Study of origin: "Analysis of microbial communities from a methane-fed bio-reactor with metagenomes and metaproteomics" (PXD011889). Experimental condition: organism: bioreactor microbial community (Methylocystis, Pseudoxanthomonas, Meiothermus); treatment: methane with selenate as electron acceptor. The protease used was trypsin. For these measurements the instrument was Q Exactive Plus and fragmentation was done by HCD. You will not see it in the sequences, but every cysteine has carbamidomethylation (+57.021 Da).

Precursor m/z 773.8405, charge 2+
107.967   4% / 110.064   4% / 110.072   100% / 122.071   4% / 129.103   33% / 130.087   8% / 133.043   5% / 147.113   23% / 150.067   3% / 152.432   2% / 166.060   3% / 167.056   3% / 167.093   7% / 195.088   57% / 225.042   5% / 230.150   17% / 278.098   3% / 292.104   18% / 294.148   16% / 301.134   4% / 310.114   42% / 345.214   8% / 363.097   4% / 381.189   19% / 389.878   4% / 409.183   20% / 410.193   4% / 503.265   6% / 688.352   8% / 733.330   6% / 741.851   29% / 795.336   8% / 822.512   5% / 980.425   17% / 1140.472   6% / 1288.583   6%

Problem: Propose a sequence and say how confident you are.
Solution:
1) HGDVGSNQGQCLM[+15.9949]K (prob. 0.99)

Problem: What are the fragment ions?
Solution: immonium H (110.07); y1-18 (129.10); y1-17 (130.09); immonium C(cam) (133.04); y1 (147.11); a2 (167.09); b2 (195.09); y2-64 (230.15); b3-18 (292.10); y2 (294.15); b3 (310.11); a4 (381.19); b4 (409.18); y4-64 (503.27); b8 (795.34); b10 (980.43)

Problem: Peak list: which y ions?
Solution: y1 and y2.

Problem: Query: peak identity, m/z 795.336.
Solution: m/z 795.336 represents b8, namely the first 8 residues (HGDVGSNQ), charge 1+.

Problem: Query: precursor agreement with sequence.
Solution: Theoretical m/z 773.8405; mass error 0.0 ppm.

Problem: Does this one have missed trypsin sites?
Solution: Zero missed sites.